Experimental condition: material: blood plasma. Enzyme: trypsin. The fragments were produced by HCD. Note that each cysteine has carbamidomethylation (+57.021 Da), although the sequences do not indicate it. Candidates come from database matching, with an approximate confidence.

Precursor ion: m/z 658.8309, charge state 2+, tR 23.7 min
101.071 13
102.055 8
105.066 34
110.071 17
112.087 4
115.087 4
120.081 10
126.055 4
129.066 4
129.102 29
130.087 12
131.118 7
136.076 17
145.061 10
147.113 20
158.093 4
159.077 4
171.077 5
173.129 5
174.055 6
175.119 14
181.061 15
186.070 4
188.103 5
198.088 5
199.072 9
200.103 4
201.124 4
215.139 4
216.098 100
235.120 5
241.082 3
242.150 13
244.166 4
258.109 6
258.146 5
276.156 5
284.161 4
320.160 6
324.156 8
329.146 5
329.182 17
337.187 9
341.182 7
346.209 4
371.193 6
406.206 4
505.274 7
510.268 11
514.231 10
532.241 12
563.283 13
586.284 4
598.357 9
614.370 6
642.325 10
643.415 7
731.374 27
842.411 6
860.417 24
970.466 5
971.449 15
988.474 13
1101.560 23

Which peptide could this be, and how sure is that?
SQLQEAPPEW(kyn)K
How sure: 90%
Lower-ranked matches: -

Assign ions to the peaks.
y1 +K = 147.113; y2 +W(kyn) = 337.187; y4 +PE = 563.283; y6 +AP = 731.374; y7 +E = 860.417; y8 +Q = 988.474; y9 +L = 1101.560; b2 +SQ = 216.098; b3 +L = 329.182; b5 +QE = 586.284; y1-H2O = 129.102; y1-NH3 = 130.087; y2-NH3 = 320.160; y5-H2O = 642.325; y7-H2O = 842.411; y8-H2O = 970.466; y8-NH3 = 971.449; b2-H2O = 198.088; b2-NH3 = 199.072; a2 = 188.103; internal QL = 242.150; internal QE = 258.109; internal PPE = 324.156; internal QEA = 329.146; internal LQE = 371.193; internal PPEW(kyn) = 514.231; imm(Q) = 101.071; imm(E) = 102.055